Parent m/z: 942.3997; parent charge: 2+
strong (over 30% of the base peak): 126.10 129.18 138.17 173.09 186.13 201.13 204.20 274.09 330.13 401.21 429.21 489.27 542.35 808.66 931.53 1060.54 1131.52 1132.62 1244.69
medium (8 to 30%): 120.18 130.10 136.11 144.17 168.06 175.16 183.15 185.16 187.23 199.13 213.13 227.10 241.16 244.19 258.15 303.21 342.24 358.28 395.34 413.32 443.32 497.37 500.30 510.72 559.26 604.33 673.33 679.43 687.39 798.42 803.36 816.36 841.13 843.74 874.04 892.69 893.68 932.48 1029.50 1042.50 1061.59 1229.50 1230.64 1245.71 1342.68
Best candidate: AEEVILAEDET[Phospho]DGEQR
Confidence in the match: 99%
Precursor mass error: +0.8 ppm; Explained intensity: 50%; Cleavages seen: 10 of 15; Species: Homo sapiens; Observed mass: 1882.785 Da; Stretches of unproven order: A1-E2, A7-E8, D9-T11, G13-E14
Peak assignments:
175.16: y1 +R
303.21: y2 +Q
489.27: y4 +GE
604.33: y5 +D
1029.50: y8 +DET[Phospho]
1229.50: y10 +AE
1342.68: y11 +L
201.13: b2 +AE
330.13: b3 +E
429.21: b4 +V
542.35: b5 +I
687.39: y6-H3PO4
816.36: y7-H3PO4
931.53: y8-H3PO4
1060.54: y9-H3PO4
1131.52: y10-H3PO4
1244.69: y11-H3PO4
679.43: y12-H3PO4^2
183.15: b2-H2O
173.09: a2
401.21: a4
893.68: precursor-H3PO4^2
932.48: y8-H3PO4 isotope
1061.59: y9-H3PO4 isotope
1132.62: y10-H3PO4 isotope
1230.64: y10 isotope
1245.71: y11-H3PO4 isotope

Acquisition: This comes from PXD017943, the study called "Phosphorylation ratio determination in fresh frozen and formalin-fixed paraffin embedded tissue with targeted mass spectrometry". The sample is from Homo sapiens. Conditions of this sample: material: fresh frozen brain tissue; clinical group: normal brain. The peptides were measured on Orbitrap Fusion Lumos. Low-resolution MS/MS; allow 0.5 m/z on fragment masses.